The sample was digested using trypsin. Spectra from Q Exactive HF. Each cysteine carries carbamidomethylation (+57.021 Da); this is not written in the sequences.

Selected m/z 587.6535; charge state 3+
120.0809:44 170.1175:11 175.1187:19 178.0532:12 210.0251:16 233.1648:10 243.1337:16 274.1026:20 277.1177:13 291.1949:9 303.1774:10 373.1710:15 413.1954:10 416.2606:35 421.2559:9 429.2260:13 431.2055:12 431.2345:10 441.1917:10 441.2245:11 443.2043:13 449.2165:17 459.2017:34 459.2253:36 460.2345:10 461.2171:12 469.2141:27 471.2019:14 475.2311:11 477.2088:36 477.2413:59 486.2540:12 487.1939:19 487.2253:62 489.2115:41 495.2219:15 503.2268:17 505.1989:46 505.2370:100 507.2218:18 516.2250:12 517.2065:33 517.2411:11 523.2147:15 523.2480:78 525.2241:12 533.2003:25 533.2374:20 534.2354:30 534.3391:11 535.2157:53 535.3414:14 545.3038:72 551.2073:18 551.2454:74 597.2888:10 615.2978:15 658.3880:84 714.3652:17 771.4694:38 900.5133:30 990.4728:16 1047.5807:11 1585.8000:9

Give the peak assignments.
| m/z | ion |
|---|---|
| 175.1187 | y(1) |
| 303.1774 | y(2) |
| 416.2606 | y(3) |
| 545.3038 | y(4) |
| 658.3880 | y(5) |
| 771.4694 | y(6) |
| 900.5133 | y(7) |
| 1047.5807 | y(8) |
| 274.1026 | b(3) |
| 373.1710 | b(4) |
| 486.2540 | b(5) |
| 615.2978 | b(6) |
| 714.3652 | b(7) |
| 990.4728 | b(9) |
| 597.2888 | b(6)-H2O |
| 120.0809 | immonium F |

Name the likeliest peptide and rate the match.
TGDVIEVFEIIEIQR
Probability: 99%
Lower-ranked matches: n/a

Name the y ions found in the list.
y1, y2, y3, y4, y5, y6, y7 and y8.

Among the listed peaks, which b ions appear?
b3, b4, b5, b6, b7 and b9.

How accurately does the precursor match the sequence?
m/z (calc) = 587.6525; error = +1.7 ppm.